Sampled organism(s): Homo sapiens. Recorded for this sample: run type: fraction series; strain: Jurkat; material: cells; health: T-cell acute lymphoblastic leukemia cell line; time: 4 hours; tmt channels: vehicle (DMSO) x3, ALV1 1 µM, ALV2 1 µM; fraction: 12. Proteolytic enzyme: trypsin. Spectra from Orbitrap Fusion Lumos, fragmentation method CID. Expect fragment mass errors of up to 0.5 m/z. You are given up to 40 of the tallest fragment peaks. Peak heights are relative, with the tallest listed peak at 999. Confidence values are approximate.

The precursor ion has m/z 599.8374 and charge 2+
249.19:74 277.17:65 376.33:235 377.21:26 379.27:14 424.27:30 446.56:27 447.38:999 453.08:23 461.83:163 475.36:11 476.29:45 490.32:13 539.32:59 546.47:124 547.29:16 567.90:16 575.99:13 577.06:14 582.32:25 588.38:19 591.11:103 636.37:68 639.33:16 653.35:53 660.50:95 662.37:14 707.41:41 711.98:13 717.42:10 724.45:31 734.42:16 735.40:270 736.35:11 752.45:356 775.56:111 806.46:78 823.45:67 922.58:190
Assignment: YIFDNVAK[+229.1629]
Assignment confidence: 99%
Lower-ranked matches: nothing close
PTMs: a TMT 6/10/11-plex tag on K8 | Monoisotopic mass: 1197.6597 Da | Backbone bonds with an ion: 6 of 7 | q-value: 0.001 | Protein: Reticulocalbin-1 (RCN1, Q15293) | Neutral mass: 1197.660 Da | Order not fixed by the main ion series: Y1-I2
Peak identities:
249.19 → a2
277.17 → b2
376.33 → y1
377.21 → y1 iso1
424.27 → b3
447.38 → y2
461.83 → y6++
539.32 → b4
546.47 → y3
547.29 → y3 iso1
591.11 → precursor-H2O++
636.37 → b5-NH3
653.35 → b5
660.50 → y4
724.45 → a6
734.42 → b6-H2O
735.40 → b6-NH3
736.35 → b6-NH3 iso1
752.45 → b6
775.56 → y5
806.46 → b7-NH3
823.45 → b7
922.58 → y6